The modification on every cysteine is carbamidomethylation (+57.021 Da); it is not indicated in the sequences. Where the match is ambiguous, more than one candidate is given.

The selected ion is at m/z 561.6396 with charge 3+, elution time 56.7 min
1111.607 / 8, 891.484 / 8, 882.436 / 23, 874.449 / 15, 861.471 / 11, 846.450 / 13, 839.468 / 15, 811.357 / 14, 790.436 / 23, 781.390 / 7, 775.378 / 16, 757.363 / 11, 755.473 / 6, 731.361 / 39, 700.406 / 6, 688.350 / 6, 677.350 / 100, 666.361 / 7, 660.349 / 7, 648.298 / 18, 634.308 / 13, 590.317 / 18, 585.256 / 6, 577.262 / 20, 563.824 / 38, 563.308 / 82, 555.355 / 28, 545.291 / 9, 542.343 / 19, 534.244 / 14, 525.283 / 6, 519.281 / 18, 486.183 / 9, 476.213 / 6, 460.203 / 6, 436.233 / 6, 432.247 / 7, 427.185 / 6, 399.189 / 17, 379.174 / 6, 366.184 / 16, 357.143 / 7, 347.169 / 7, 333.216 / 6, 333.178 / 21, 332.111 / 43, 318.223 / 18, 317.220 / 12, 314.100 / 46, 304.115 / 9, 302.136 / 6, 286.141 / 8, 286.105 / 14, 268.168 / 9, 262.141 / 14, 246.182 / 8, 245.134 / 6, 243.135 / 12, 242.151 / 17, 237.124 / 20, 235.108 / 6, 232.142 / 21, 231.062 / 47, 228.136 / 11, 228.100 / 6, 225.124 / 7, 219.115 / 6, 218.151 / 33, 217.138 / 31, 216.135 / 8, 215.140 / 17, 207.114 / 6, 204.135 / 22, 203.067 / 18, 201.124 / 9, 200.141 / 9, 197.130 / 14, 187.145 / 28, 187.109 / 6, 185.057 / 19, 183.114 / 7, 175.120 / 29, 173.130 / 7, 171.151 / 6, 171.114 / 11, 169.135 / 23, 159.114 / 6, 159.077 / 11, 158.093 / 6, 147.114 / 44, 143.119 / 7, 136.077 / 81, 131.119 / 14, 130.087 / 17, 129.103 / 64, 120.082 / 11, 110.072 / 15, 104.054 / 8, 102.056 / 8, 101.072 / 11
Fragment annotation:
- 147.114: y1 +K
- 246.182: y2 +V
- 634.308: y6
- 731.361: y7 +P
- 366.184: y7²⁺
- 1111.607: y11
- 171.114: b2 +LG
- 286.141: b3 +D
- 839.468: b9
- 129.103: y1-H2O
- 130.087: y1-NH3
- 143.119: a2
- 102.056: imm. E
Sequences that fit: {"LGDASKPVALPSGDEVK": "fairly confident, 90%"}
Modifications: none
Precursor error: +4.9 ppm
Share of listed intensity explained: 15%
Source protein: Nucleoporin (CAALFM_CR00230WA, A0A1D8PRM4)
Protein positions: 56-72
Measured neutral mass: 1681.897 Da
Order taken from the database: L1-G2, A4-K6, P7-A9, S12-E15
Likely co-fragmented peptide: DDTISASVDAK, 2+, precursor 561.27. Ions: y2 218.151, b2 231.062, b3 332.111, y3 333.178, y4 432.247, y5 519.281, y6 590.317, y7 677.350, y8 790.436, y9 891.484

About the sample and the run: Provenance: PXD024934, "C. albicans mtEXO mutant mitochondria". The sample was prepared from Candida albicans. The sample: material: isolated mitochondria; extract: FASP trypsin digest. Cleaved with trypsin. Instrument = LTQ Orbitrap Elite; fragmentation = HCD.